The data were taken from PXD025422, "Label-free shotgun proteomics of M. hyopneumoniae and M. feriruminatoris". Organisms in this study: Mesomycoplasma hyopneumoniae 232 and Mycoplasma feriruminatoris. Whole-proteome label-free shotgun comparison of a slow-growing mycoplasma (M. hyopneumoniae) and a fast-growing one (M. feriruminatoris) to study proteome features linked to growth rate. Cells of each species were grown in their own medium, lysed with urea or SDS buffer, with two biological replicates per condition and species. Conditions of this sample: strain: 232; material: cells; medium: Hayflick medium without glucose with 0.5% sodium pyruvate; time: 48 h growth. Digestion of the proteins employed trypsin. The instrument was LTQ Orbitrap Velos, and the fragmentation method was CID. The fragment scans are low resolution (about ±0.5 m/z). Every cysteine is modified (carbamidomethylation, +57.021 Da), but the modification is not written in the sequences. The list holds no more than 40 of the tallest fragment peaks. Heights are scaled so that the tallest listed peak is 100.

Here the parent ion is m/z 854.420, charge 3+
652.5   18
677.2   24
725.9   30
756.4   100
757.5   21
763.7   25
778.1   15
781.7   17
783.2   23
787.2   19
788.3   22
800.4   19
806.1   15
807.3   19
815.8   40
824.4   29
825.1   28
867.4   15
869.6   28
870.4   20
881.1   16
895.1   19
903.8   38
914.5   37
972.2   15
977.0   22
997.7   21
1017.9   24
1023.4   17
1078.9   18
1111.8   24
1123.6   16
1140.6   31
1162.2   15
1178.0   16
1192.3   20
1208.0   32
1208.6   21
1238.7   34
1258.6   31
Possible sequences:
* GHLIYSENPEYFNQIFSDFIK (confidence 50%)
* GHLIYSENPEYFNQIFSDFLK (confidence 50%)
Neutral mass: 2560.238 Da
What each peak is for the leading candidate: 652.5 [b11^2]; 725.9 [b12^2]; 756.4 [y6]; 757.5 [y6 iso1]; 783.2 [b13^2]; 800.4 [b7]; 824.4 [y13^2]; 869.6 [y7]; 870.4 [y7 iso1]; 903.8 [b15^2]; 914.5 [b8]; 977.0 [b16^2]; 997.7 [y8]; 1111.8 [y9]; 1140.6 [b10]; 1208.0 [b20^2]; 1258.6 [y10]